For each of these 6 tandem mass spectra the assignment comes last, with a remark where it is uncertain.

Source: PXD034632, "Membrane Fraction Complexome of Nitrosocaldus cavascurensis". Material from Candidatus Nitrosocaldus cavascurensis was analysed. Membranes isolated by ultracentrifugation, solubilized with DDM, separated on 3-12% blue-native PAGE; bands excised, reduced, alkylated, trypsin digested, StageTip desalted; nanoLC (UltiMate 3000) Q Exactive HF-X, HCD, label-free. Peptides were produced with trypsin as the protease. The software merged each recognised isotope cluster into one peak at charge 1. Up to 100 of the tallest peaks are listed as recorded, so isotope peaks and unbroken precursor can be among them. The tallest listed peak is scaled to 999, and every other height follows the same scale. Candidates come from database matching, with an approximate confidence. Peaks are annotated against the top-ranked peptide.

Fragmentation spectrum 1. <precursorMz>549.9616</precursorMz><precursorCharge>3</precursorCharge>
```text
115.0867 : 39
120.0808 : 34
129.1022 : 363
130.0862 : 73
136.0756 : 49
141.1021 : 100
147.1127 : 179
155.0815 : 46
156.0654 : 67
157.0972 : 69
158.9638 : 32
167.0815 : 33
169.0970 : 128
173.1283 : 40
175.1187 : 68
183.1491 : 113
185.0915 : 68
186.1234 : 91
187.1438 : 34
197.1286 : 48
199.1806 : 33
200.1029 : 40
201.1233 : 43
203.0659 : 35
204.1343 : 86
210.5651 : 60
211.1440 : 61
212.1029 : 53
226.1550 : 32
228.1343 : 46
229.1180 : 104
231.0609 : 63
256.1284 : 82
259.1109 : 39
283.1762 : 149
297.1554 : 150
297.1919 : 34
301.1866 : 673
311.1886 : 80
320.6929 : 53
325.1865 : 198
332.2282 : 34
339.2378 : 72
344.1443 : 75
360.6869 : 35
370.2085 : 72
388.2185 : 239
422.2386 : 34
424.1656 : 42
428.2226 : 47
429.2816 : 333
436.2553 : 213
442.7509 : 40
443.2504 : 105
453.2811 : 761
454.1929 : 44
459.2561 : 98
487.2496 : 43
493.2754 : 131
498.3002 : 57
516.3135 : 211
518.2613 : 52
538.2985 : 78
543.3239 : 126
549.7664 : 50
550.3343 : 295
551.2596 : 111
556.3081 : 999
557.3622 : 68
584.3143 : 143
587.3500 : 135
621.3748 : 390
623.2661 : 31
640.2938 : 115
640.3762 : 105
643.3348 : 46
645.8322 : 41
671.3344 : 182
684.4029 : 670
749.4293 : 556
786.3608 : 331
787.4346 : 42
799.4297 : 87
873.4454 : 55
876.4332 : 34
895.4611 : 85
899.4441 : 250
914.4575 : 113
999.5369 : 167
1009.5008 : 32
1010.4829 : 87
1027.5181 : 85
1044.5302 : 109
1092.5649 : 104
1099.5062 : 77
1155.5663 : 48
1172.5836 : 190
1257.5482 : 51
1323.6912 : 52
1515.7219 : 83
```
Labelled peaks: 147.1127 -> y1 +K; 204.1343 -> y2 +G; 301.1866 -> y3 +P; 388.2185 -> y4 +S; 459.2561 -> y5 +A; 556.3081 -> y6 +P; 671.3344 -> y7 +D; 786.3608 -> y8 +D; 899.4441 -> y9 +L; 226.1550 -> b2 +KP; 339.2378 -> b3 +I; 453.2811 -> b4 +N; 621.3748 -> b6 +PA; 311.1886 -> b6++; 749.4293 -> b7 +Q; 1092.5649 -> b10 +LDD; 129.1022 -> y1-H2O; 130.0862 -> y1-NH3; 186.1234 -> y2-H2O; 283.1762 -> y3-H2O; 370.2085 -> y4-H2O; 538.2985 -> y6-H2O; 1009.5008 -> y10-H2O; 1010.4829 -> y10-NH3; 436.2553 -> b4-NH3; 1172.5836 -> b11-NH3; 141.1021 -> int. PA-CO; 155.0815 -> int. PG; 157.0972 -> int. SP-CO; 167.0815 -> int. SP-H2O; 169.0970 -> int. PA; 183.1491 -> int. PI-CO; 185.0915 -> int. SP; 200.1029 -> int. AQ; 201.1233 -> int. LD-CO; 203.0659 -> int. DD-CO; 211.1440 -> int. PI; 212.1029 -> int. NP; 228.1343 -> int. IN; 229.1180 -> int. LD; 231.0609 -> int. DD; 256.1284 -> int. PAS; 297.1554 -> int. PAQ; 325.1865 -> int. PIN; 344.1443 -> int. LDD; 422.2386 -> int. PINP; 493.2754 -> int. PINPA; 640.2938 -> int. PAQLDD
Top hit: KPINPAQLDDPASPGK
How sure: 0.99

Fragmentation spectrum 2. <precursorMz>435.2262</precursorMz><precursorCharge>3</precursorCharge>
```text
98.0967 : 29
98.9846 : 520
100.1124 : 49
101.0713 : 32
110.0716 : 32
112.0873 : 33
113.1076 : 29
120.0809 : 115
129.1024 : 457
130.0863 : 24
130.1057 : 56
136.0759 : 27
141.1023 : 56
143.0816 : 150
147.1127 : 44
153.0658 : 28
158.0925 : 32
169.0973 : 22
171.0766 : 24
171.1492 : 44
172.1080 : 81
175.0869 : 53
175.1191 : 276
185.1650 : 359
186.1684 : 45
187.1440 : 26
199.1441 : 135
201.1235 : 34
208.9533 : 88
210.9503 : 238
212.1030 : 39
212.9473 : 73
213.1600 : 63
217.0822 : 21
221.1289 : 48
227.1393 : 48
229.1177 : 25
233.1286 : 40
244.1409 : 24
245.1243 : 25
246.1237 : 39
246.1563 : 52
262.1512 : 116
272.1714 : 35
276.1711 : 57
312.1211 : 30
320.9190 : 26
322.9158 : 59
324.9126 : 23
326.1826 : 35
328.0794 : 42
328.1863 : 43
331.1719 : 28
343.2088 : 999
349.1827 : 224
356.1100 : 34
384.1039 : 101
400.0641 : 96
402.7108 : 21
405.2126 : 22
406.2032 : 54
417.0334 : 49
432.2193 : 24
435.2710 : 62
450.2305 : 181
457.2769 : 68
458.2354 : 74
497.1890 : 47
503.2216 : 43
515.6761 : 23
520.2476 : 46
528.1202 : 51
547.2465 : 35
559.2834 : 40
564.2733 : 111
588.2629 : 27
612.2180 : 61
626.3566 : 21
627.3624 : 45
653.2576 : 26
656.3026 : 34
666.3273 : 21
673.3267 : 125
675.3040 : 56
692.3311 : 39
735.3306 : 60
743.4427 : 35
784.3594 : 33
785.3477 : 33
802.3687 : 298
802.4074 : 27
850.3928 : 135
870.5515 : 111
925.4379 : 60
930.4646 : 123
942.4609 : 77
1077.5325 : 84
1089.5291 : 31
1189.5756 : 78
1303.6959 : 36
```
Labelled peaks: 175.1191 -> y1 +R; 262.1512 -> y2 +S; 349.1827 -> y3 +S; 450.2305 -> y4 +T; 158.0925 -> y1-NH3; 244.1409 -> y2-H2O; 245.1243 -> y2-NH3; 331.1719 -> y3-H2O; 432.2193 -> y4-H2O; 112.0873 -> imm. R-NH3; 136.0759 -> imm. Y
Top hit: KYATSTTTTSSR
How sure: 0.65

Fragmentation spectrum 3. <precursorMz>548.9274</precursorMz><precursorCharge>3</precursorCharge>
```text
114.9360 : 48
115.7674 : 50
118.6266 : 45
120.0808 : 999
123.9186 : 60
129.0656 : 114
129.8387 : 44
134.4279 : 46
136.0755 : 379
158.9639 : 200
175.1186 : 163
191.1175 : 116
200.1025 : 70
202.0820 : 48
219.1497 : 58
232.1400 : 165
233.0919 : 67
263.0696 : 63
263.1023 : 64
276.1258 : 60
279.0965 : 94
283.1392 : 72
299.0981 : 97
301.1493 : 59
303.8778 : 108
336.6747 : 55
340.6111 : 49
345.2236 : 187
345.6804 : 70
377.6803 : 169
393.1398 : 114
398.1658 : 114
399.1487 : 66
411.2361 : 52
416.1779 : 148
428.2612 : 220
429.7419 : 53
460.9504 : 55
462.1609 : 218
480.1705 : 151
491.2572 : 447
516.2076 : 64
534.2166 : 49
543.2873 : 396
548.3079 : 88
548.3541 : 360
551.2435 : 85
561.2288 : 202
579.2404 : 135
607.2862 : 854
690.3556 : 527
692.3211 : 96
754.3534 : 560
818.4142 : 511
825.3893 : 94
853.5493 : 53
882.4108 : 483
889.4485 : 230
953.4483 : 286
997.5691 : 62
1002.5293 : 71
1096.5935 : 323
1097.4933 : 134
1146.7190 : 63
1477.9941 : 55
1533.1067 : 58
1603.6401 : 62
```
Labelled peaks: 175.1186 -> y1 +R; 232.1400 -> y2 +G; 345.2236 -> y3 +L; 607.2862 -> y5 +DM(+15.99); 754.3534 -> y6 +F; 377.6803 -> y6++; 825.3893 -> y7 +A; 882.4108 -> y8 +G; 953.4483 -> y9 +A; 279.0965 -> b2 +YD; 393.1398 -> b3 +N; 480.1705 -> b4 +S; 579.2404 -> b5 +V; 692.3211 -> b6 +I; 428.2612 -> y4-CH4SO; 543.2873 -> y5-CH4SO; 690.3556 -> y6-CH4SO; 345.6804 -> y6-CH4SO++; 818.4142 -> y8-CH4SO; 889.4485 -> y9-CH4SO; 1002.5293 -> y10-CH4SO; 462.1609 -> b4-H2O; 561.2288 -> b5-H2O; 551.2435 -> a5; 129.0656 -> int. AG; 200.1025 -> int. AGA; 202.0820 -> int. NS; 263.0696 -> int. DM(+15.99); 263.1023 -> int. FD; 283.1392 -> int. NSV-H2O; 301.1493 -> int. NSV; 416.1779 -> int. DNSV; 120.0808 -> imm. F; 136.0755 -> imm. Y
Top hit: YDNSVIAGAFDM(+15.99)LGR
How sure: 0.99

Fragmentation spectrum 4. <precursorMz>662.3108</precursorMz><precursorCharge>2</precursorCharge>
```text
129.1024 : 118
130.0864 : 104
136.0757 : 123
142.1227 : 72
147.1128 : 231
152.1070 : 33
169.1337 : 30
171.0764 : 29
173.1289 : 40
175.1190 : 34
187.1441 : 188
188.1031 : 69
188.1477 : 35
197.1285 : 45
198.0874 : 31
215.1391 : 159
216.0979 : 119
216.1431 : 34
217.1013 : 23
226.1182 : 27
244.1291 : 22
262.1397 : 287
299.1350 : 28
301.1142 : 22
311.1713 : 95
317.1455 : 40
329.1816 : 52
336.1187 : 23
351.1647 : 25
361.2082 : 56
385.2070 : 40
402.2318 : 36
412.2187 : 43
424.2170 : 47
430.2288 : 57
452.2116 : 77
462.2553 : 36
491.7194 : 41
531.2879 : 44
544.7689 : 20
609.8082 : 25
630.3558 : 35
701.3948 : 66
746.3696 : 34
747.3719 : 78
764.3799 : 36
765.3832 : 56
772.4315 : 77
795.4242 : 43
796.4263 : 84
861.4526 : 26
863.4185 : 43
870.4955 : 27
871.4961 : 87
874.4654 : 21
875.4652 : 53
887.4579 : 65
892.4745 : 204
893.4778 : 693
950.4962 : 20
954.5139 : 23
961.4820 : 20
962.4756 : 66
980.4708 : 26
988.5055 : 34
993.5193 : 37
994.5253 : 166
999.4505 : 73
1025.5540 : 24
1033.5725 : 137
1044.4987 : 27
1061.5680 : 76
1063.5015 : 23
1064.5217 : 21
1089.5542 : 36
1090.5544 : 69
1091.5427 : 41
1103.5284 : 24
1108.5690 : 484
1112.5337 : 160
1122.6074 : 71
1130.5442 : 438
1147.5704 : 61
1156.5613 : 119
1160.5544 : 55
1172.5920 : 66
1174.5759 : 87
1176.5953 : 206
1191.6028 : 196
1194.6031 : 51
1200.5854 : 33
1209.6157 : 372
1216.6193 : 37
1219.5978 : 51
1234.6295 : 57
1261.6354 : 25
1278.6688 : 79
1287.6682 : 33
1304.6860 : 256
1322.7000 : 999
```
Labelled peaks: 175.1190 -> y1 +R; 531.2879 -> y4 +QLD; 630.3558 -> y5 +V; 701.3948 -> y6 +A; 772.4315 -> y7 +A; 887.4579 -> y8 +D; 988.5055 -> y9 +T; 1103.5284 -> y10 +D; 1160.5544 -> y11 +G; 336.1187 -> b3 +YGD; 136.0757 -> imm. Y
Top hit: YGDTDAAVQLDR
How sure: 0.90

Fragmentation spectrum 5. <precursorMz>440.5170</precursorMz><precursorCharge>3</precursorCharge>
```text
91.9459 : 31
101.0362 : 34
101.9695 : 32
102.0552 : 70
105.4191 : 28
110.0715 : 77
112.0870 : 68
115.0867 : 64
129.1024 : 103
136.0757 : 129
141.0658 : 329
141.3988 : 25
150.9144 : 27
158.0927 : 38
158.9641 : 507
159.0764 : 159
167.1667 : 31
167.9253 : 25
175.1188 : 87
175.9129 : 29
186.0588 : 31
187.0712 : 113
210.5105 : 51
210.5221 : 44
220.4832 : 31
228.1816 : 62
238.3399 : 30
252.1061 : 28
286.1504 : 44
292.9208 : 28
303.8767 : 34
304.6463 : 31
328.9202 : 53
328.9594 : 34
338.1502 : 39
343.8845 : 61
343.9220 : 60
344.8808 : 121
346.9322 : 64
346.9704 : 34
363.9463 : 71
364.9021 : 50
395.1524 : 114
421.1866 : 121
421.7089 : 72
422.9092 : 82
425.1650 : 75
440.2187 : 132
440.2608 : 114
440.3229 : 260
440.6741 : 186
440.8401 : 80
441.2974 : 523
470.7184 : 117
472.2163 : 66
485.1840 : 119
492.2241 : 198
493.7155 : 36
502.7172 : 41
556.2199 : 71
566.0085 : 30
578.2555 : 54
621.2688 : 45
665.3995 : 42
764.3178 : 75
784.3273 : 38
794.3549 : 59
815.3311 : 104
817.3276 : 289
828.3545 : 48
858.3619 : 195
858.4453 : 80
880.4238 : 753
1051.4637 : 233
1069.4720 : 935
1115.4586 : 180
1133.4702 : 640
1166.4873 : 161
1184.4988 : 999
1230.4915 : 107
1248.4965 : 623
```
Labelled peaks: 175.1188 -> y1 +R; 338.1502 -> y2 +M(+31.99); 485.1840 -> y3 +M(+15.99); 556.2199 -> y4 +A; 502.7172 -> y7++ +RYE; 1133.4702 -> y8 +E; 1248.4965 -> y9 +D; 187.0712 -> b2 +AD; 472.2163 -> b4 +ER; 764.3178 -> b6 +YE; 158.0927 -> y1-NH3; 421.1866 -> y3-CH4SO; 492.2241 -> y4-CH4SO; 621.2688 -> y5-CH4SO; 784.3273 -> y6-CH4SO; 470.7184 -> y7-CH4SO++; 493.7155 -> y7-H2O++; 1069.4720 -> y8-CH4SO; 1115.4586 -> y8-H2O; 1184.4988 -> y9-CH4SO; 1230.4915 -> y9-H2O; 159.0764 -> a2; 578.2555 -> int. ERYE; 102.0552 -> imm. E; 112.0870 -> imm. R-NH3; 136.0757 -> imm. Y
Top hit: ADERYEAM(+15.99)M(+31.99)R
How sure: 0.90

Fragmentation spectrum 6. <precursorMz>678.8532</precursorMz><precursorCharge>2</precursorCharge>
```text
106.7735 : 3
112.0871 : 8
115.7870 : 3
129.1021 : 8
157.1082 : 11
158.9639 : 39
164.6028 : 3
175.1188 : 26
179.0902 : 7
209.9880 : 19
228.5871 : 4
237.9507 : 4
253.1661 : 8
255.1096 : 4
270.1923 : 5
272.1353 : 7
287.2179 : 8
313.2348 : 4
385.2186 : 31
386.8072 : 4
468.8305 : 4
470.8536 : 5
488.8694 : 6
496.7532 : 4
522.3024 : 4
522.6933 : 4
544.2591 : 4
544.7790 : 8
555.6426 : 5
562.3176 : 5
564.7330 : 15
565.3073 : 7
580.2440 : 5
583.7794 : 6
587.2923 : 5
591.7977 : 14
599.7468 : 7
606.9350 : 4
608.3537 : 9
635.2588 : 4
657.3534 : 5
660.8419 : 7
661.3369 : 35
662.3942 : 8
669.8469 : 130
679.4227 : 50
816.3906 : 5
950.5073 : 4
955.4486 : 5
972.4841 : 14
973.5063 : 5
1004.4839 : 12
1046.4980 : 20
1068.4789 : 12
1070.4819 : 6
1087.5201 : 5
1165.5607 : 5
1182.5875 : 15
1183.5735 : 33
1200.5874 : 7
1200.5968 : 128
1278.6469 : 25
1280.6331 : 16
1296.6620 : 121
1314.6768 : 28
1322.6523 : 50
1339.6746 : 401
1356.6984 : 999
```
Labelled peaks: 175.1188 -> y1 +R; 565.3073 -> y4 +YIN; 972.4841 -> y7 +KQE(+21.98); 1087.5201 -> y8 +D; 544.2591 -> y8++; 270.1923 -> b2 +LR; 385.2186 -> b3 +D; 1182.5875 -> b9; 591.7977 -> b9++; 157.1082 -> y1-H2O; 272.1353 -> y2-NH3; 1070.4819 -> y8-NH3; 253.1661 -> b2-NH3; 1165.5607 -> b9-NH3; 669.8469 -> p-H2O++; 1356.6984 -> p; 112.0871 -> imm. R-NH3
Top hit: LRDKQEYINR with a sodium ion in place of a proton (+21.982 Da) (unlocalised)
How sure: 0.35